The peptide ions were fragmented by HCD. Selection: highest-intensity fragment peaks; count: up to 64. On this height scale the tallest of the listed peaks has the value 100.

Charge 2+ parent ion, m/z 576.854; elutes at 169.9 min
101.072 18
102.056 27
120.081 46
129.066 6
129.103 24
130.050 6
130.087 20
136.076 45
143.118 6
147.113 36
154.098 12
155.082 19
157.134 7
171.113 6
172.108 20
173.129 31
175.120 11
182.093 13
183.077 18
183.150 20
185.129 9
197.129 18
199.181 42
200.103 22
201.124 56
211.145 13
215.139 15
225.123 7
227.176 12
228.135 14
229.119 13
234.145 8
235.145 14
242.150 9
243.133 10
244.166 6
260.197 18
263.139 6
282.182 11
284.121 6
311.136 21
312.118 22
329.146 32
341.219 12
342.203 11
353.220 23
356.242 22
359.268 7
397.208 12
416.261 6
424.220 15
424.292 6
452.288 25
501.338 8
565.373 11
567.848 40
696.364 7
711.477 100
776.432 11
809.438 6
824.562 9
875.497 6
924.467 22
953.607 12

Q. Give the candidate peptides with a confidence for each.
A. QAQ(+0.98)IPLAAVIK (99%)

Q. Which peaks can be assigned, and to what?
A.
101.072 a1
129.103 y1-H2O
130.087 y1-NH3
143.118 int(AV-CO)
147.113 y1
157.134 int(LA-CO)
171.113 int(AV)
172.108 a2
182.093 b2-H2O
183.077 b2-NH3
183.150 int(IP-CO)
185.129 int(LA)
200.103 b2
211.145 int(IP)
215.139 int(Q(+0.98)I-CO)
242.150 int(AAV)
243.133 int(Q(+0.98)I)
260.197 y2
282.182 int(PLA)
311.136 b3-H2O
312.118 b3-NH3
329.146 b3
353.220 int(PLAA)
356.242 y7++
359.268 y3
424.220 b4-H2O
452.288 int(PLAAV)
501.338 y5
565.373 int(PLAAVI)
567.848 prec-H2O++
711.477 y7
776.432 b8-H2O
824.562 y8
875.497 b9-H2O
953.607 y9